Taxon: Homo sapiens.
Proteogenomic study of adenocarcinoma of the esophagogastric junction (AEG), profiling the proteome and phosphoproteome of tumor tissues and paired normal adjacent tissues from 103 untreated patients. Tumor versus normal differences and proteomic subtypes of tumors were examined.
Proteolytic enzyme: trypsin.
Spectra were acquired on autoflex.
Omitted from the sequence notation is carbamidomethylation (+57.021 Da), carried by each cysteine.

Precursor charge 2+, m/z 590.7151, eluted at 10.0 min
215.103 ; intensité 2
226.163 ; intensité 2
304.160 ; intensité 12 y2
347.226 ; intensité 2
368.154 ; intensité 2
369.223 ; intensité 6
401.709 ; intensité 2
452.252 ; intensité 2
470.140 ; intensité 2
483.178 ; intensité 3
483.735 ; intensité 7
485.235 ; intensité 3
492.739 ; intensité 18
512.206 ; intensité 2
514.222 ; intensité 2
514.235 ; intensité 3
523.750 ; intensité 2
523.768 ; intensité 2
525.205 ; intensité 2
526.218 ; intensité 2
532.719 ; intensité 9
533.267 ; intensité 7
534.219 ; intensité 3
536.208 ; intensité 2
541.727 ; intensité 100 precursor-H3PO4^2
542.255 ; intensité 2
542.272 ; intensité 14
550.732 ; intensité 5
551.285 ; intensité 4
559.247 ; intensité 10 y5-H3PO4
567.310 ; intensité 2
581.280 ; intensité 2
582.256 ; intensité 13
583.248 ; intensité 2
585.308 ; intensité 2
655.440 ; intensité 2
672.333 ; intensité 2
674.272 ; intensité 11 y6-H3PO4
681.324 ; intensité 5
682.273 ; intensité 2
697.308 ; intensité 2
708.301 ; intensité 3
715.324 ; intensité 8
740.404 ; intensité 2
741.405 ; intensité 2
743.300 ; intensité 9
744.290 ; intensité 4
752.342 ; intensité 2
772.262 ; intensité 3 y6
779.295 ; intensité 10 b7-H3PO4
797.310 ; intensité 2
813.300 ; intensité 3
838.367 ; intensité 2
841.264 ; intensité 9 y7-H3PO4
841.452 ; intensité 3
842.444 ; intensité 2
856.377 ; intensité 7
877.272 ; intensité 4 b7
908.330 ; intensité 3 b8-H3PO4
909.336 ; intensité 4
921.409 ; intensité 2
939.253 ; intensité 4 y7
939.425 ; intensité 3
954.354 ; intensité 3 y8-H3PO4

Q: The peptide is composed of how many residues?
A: Length: 9 residues.

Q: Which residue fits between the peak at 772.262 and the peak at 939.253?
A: Between the peaks lies a gap of 166.991, matching serine (S) with phosphorylation, for which the residue mass is 166.998.

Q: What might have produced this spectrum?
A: KLS(ph)DAS(ph)DER
ID confidence: near certain

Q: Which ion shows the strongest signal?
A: m/z 541.727 is labelled precursor-H3PO4^2, which refers to the whole peptide after loss of phosphoric acid.

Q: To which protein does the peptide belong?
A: Protein FAM91A1 (FAM91A1, Q658Y4), residues 669 to 677.